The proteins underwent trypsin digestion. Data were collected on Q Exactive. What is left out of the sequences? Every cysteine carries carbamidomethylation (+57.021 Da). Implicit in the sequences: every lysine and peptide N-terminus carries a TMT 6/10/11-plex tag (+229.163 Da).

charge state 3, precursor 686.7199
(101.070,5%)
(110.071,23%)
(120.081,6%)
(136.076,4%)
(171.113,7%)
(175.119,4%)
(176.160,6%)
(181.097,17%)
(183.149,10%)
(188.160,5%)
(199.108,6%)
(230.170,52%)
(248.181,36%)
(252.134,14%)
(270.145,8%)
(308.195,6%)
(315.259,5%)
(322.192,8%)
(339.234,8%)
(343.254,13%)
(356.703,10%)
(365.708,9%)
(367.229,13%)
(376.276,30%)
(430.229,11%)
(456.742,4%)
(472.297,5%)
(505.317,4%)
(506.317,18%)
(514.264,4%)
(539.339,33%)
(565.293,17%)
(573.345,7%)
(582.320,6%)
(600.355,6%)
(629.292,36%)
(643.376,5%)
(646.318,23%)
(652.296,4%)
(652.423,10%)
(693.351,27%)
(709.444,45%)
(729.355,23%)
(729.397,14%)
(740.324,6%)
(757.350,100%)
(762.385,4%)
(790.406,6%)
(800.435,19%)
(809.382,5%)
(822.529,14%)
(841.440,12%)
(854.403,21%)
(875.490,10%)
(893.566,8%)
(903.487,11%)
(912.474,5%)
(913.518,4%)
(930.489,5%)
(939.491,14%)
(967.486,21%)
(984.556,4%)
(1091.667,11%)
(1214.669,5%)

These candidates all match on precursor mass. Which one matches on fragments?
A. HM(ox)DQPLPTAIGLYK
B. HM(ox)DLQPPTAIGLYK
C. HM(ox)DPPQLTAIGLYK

Option: A; peptide: HM(ox)DQPLPTAIGLYK. Number of matched b and y ions: 13 for A, 11 for B and 9 for C.

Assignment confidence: firm
Ion assignments: 101.07 -> imm(Q); 110.07 -> imm(H); 136.08 -> imm(Y); 171.11 -> IG internal; 181.10 -> PT-18 internal; 199.11 -> PT internal; 230.17 -> intact tag; 252.13 -> PTA-18 internal; 270.15 -> PTA internal; 308.20 -> PLP internal; 339.23 -> a1; 367.23 -> b1; 376.28 -> y1; 514.26 -> b2; 539.34 -> y2; 565.29 -> b3-64; 629.29 -> b3; 652.42 -> y3; 693.35 -> b4-64; 709.44 -> y4; 729.36 -> a4; 740.32 -> b4-17; 757.35 -> b4; 790.41 -> b5-64; 822.53 -> y5; 854.40 -> b5; 893.57 -> y6; 903.49 -> b6-64; 939.49 -> a6; 967.49 -> b6; 1091.67 -> y8